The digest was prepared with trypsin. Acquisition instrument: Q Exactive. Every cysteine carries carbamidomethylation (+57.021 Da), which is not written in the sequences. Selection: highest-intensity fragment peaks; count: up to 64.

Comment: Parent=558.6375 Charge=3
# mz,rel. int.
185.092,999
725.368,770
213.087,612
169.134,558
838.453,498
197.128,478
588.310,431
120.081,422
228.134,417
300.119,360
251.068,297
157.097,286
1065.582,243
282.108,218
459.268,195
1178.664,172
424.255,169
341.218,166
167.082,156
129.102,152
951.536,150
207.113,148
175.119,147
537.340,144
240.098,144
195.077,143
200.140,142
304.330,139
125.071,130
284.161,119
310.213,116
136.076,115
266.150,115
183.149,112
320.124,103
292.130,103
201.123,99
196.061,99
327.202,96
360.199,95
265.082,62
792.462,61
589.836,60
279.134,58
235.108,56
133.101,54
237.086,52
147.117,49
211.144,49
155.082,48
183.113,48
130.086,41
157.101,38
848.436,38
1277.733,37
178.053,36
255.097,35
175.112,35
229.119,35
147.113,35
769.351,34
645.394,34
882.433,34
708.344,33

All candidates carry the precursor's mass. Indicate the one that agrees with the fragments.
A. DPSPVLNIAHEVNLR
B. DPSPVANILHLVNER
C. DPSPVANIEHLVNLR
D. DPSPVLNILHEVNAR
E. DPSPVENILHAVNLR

D
Counting the matched b and y ions gives 9 for A, 6 for B, 6 for C, 13 for D and 6 for E.

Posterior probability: 99%
What each peak is: PV-CO internal = 169.134, y1 = 175.119, a2 = 185.092, b2-H2O = 195.077, PV internal = 197.128, LN-CO internal = 200.140, EV-CO internal = 201.123, b2 = 213.087, LN internal = 228.134, EV internal = 229.119, SPV-H2O internal = 266.150, b3-H2O = 282.108, SPV internal = 284.161, b3 = 300.119, PVL internal = 310.213, VLN internal = 327.202, LNI internal = 341.218, y3 = 360.199, PVLN internal = 424.255, y4 = 459.268, PVLNI internal = 537.340, y5 = 588.310, y10^2 = 589.836, y6-NH3 = 708.344, y6 = 725.368, y7 = 838.453, y8 = 951.536, y9 = 1065.582, y10 = 1178.664, y11 = 1277.733